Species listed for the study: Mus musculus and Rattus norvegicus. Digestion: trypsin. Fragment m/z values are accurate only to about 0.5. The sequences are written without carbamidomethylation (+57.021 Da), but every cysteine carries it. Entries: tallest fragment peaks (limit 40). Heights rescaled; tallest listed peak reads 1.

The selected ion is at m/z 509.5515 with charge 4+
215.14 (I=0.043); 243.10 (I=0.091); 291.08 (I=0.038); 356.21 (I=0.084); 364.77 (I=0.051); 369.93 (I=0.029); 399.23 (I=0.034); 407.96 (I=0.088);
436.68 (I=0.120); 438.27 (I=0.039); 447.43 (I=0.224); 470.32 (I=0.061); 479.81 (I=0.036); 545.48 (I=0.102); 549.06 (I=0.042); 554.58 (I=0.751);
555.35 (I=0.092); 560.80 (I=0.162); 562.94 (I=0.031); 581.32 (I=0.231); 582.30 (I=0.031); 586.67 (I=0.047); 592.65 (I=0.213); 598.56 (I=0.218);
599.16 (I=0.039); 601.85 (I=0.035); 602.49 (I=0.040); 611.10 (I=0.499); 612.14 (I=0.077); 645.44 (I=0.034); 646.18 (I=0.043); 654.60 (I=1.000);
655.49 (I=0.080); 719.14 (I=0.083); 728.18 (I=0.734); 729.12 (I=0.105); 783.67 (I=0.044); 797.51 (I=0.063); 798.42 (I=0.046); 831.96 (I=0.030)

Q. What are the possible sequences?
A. IELPQFSIVDYKLITKK (confidence 99%)

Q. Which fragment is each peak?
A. a2 (215.14), b2 (243.10), b3 (356.21), y10^3 (407.96), y11^3 (436.68), y7^2 (447.43), y9-18^2 (545.48), y9^2 (554.58), y14^3 (560.80), b10-18^2 (562.94), b5 (581.32), b5 isotope (582.30), y15^3 (598.56), y5 (602.49), y10^2 (611.10), y11^2 (654.60), y12-18^2 (719.14), y12^2 (728.18)

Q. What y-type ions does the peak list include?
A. y5, y7, y9, y10, y11, y12, y14 and y15.

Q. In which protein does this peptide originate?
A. Gamma-aminobutyric acid receptor subunit beta-2 (Gabrb2, P63137, Mus musculus), residues 205 to 221 (not unique: other genes encoding it, 2).

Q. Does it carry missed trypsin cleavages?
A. 2, namely after K12 and K16.

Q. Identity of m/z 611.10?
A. m/z 611.10: y10^2, the last 10 residues (IVDYKLITKK), charge 2+.